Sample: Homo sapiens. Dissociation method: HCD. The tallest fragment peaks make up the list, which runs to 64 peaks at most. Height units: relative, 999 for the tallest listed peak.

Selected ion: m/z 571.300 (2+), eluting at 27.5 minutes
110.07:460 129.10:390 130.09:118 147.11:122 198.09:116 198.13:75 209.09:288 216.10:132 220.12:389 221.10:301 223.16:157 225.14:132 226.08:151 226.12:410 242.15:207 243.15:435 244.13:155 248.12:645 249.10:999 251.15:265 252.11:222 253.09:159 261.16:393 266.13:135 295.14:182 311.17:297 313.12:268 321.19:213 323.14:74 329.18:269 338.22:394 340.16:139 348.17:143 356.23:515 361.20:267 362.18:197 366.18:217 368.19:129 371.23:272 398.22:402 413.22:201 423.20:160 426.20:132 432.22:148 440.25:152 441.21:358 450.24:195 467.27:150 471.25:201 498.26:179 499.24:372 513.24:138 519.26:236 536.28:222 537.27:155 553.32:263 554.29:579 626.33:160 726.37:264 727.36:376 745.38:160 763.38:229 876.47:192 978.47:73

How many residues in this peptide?
9 residues long.

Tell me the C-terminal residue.
K = lysine.

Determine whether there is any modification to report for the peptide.
No.

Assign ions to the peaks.
147.11 y1 | 261.16 y2 | 398.22 y3 | 513.24 y4 | 626.33 y5 | 876.47 y7 | 266.13 b2 | 129.10 y1-H2O | 130.09 y1-NH3 | 243.15 y2-H2O | 244.13 y2-NH3 | 745.38 y6-H2O | 248.12 b2-H2O | 249.10 b2-NH3 | 361.20 b3-H2O | 362.18 b3-NH3 | 498.26 b4-H2O | 499.24 b4-NH3 | 726.37 b6-H2O | 727.36 b6-NH3 | 432.22 b7-H2O++ | 366.18 HLD internal | 110.07 imm H

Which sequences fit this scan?
QHLHLDHNK, very high